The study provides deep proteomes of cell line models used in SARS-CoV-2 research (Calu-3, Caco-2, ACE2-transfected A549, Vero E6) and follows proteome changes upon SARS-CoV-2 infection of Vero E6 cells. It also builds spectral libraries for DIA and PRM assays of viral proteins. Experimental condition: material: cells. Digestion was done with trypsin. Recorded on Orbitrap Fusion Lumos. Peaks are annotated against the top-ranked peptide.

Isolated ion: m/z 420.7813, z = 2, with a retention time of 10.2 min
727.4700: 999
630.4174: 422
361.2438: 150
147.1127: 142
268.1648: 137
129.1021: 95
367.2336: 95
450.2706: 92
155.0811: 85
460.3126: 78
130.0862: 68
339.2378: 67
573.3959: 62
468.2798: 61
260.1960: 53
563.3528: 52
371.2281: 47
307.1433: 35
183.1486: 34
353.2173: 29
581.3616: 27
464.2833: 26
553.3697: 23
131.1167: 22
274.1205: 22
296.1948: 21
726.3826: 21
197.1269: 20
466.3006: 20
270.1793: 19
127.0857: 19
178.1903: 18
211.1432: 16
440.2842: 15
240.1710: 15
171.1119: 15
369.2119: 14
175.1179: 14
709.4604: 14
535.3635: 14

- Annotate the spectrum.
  {"y1": 147.1127, "y2": 260.1960, "y3": 361.2438, "y4": 460.3126, "y5": 573.3959, "y6": 630.4174, "y7": 727.4700, "b2": 211.1432, "b3": 268.1648, "b6": 581.3616, "y1-18": 129.1021, "y1-17": 130.0862, "y7-18": 709.4604, "b6-18": 563.3528, "a2": 183.1486, "a3": 240.1710, "a6": 553.3697, "internal PG-28": 127.0857, "internal PG": 155.0811, "internal GL": 171.1119, "internal GLV": 270.1793, "internal PGLV": 367.2336, "internal GLVT": 371.2281, "internal PGLVT": 468.2798}

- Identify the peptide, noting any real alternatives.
  1) IPGLVTLK - 0.99